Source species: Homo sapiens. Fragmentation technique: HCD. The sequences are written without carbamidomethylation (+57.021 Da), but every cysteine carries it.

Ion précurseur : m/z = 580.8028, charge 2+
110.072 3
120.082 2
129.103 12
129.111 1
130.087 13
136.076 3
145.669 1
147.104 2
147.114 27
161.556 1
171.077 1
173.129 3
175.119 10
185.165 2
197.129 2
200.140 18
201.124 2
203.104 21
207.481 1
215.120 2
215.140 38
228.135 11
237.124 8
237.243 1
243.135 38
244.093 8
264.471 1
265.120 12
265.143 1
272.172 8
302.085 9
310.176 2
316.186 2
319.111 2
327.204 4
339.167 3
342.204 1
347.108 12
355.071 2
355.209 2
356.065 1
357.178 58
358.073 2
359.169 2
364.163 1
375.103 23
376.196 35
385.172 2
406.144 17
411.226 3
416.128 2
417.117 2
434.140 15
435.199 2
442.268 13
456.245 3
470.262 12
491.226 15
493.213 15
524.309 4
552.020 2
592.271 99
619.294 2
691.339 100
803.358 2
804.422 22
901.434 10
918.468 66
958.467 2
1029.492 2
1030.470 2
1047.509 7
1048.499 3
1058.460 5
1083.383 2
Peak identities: 175.119 = y1+, 376.196 = y3+, 491.226 = y4+, 592.271 = y5+, 691.339 = y6+, 804.422 = y7+, 918.468 = y8+, 1047.509 = y9+, 243.135 = b2+, 357.178 = b3+, 470.262 = b4+, 359.169 = y3-NH3+, 901.434 = y8-NH3+, 1029.492 = y9-H2O+, 339.167 = b3-H2O+, 215.140 = a2+, 442.268 = a4+, 173.129 = internal VT-CO, 200.140 = internal NL-CO, 201.124 = internal VT, 228.135 = internal NL, 244.093 = internal EN, 327.204 = internal NLV, 456.245 = internal ENLV
Candidate: LENLVTDSNR [near certain]
Monoisotopic mass: 1159.5833 Da
Precursor error: +6.7 ppm
Cleavages seen: 8 of 9
From protein: Coatomer subunit gamma-1 (COPG1, Q9Y678)
Position in protein: 329-338